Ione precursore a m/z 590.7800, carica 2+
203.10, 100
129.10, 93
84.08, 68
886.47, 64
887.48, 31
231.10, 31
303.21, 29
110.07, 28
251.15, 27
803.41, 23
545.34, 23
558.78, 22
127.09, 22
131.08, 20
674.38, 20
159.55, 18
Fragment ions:
ion	m/z
y2	303.21
y4	545.34
y5	674.38
y6	803.41
b2	231.10
y1-H2O	129.10
y7-CH4SO	886.47
a2	203.10
p-CH4SO++	558.78
immonium K-NH3	84.08
Possible sequences:
1. TEM[Oxidation]EELERK	very strong
Molecular formula: C47H81N13O20S | Theoretical neutral mass: 1179.5442 Da | Share of listed intensity explained: 76% | Source protein: Myosin motor domain-containing protein (DPMN_026642, A0A9D4RDQ0) | Residues the ladder does not order: T1-E2, L6-E7, R8-K9

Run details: Organism of origin: Dreissena polymorpha. Protein cleavage by trypsin. Mass spectrometer used: Q Exactive HF.